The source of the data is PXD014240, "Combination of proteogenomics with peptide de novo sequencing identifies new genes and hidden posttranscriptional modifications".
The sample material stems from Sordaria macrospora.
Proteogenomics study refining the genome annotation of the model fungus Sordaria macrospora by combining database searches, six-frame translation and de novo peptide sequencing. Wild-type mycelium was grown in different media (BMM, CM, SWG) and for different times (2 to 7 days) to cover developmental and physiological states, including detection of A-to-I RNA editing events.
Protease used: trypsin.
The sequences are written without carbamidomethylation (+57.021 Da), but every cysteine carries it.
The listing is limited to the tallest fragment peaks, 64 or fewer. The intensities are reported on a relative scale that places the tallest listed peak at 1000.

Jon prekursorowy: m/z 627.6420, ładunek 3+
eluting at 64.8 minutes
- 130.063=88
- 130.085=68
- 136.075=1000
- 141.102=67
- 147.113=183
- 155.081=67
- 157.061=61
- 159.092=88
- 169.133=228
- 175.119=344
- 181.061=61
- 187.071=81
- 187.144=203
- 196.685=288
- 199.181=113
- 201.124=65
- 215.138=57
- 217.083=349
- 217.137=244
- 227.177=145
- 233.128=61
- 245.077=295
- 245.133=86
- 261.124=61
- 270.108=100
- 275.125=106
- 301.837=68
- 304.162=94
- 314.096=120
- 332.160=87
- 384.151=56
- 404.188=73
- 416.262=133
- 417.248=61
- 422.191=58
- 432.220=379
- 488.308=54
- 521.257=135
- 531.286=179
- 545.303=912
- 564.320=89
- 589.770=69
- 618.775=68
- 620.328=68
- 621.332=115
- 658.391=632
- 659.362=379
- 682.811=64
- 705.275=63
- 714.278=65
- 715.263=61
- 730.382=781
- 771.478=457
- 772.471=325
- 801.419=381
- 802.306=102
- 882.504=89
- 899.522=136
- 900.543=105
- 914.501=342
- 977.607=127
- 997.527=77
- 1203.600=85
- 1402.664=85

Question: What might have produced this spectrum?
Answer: LMEDNESYQLLLQER, 99%

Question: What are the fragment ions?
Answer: {"y1 +R": 175.119, "y2 +E": 304.162, "y3 +Q": 432.220, "y4 +L": 545.303, "y5 +L": 658.391, "y6 +L": 771.478, "y7 +Q": 899.522, "b2 +LM": 245.133, "y7-NH3": 882.504, "b6-H2O": 714.278, "b6-NH3": 715.263, "b7-NH3": 802.306, "a2": 217.137, "Y immonium": 136.075}

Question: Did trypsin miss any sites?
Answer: No missed sites.

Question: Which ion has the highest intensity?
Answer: The m/z 136.075 peak is Y immonium, meaning the immonium ion of tyrosine.